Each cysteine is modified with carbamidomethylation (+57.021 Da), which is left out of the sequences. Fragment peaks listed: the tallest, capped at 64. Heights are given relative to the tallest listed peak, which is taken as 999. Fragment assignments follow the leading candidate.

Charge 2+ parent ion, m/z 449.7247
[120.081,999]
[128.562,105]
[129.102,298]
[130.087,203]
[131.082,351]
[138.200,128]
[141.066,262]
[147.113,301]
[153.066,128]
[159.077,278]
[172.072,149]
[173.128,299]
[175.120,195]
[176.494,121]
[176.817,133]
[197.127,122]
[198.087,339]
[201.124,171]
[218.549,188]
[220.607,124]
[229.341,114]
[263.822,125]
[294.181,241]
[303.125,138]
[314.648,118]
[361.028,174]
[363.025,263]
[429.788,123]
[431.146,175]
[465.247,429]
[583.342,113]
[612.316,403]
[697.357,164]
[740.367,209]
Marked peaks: 120.081 = imm(F), 465.247 = y4, 612.316 = y5, 131.082 = a2, 198.087 = b3-H2O, 147.113 = y1, 129.102 = y1-H2O, 159.077 = b2, 141.066 = b2-H2O, 294.181 = y2, 740.367 = y7, 130.087 = y1-NH3, 172.072 = internal-GN
Proposed peptide: GTGAFGNFK
How sure: 0.99
Could also be: none found
Modified residues: none
Precursor mass error: +0.4 ppm
Intensity explained: 58%
Source protein: Catalase A (catA, P78574)
Position in protein: 96-104
Measured neutral mass: 897.435 Da
Residues whose order the peaks leave open: G1-T2, G3-A4, G6-N7

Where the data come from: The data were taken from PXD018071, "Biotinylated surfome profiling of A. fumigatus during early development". The sample originates from Aspergillus fumigatus CEA10. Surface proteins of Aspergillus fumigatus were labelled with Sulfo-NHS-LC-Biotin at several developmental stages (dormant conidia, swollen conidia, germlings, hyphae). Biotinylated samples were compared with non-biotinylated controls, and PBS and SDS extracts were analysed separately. Surface biotinylation, bead disruption, PBS then SDS extraction, streptavidin enrichment, trypsin/Lys-C digestion, nanoLC Q Exactive HF data-dependent MS2 (Top15), two analytical replicates. Experimental condition: strain: CEA10; extract: SDS buffer extract. Proteolysis: trypsin. Mass spectrometer used: Q Exactive HF.